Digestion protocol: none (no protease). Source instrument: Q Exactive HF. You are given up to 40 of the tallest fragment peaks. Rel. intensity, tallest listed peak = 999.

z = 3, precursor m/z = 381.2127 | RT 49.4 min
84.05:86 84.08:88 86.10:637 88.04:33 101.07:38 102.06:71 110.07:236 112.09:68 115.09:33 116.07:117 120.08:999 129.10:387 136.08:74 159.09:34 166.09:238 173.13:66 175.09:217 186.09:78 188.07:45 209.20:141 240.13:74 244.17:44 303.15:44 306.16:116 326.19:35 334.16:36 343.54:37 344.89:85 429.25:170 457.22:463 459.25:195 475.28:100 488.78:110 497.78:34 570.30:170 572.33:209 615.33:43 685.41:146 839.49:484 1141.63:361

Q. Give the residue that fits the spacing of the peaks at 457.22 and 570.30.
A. The spacing comes out at 113.08. That corresponds to leucine or isoleucine (L/I), residue mass 113.08.

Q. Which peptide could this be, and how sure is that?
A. NRADLIRHF
P(correct): 0.99

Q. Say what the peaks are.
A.
* 120.08 = immonium F
* 86.10 = immonium L/I
* 839.49 = b7
* 457.22 = b4
* 1141.63 = prec
* 166.09 = y1
* 110.07 = immonium H
* 572.33 = y4
* 459.25 = y3
* 570.30 = b5
* 685.41 = y5
* 488.78 = b8²⁺
* 112.09 = immonium R-NH3
* 303.15 = y2
* 88.04 = immonium D

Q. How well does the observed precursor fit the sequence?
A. Since the calculated m/z is 381.2124, the error works out to +0.9 ppm.